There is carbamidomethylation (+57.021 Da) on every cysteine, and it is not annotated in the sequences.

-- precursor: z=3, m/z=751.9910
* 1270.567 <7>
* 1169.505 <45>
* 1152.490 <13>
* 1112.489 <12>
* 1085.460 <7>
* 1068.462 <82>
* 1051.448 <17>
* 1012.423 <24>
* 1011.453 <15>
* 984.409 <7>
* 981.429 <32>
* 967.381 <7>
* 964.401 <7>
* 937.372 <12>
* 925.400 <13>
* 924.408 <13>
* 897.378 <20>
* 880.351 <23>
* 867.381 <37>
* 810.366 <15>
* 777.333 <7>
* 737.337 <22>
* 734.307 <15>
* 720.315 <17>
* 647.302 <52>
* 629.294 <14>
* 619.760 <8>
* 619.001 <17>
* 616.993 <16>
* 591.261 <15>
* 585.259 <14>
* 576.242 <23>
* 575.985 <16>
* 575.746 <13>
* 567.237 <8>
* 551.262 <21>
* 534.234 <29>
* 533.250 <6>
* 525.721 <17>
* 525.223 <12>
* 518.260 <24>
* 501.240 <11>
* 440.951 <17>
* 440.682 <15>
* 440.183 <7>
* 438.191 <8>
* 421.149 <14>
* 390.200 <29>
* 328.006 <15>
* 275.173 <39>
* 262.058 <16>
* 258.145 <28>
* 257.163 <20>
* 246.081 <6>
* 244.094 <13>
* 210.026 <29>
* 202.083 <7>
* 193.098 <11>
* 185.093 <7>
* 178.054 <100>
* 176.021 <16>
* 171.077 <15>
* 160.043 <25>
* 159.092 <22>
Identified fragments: none
Putative IDs: none found

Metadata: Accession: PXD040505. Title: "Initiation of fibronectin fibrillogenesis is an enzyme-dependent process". Source species: Homo sapiens. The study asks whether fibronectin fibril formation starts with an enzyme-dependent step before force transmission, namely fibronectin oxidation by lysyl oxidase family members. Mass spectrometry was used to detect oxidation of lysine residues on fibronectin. The digest was prepared with trypsin. These are HCD spectra.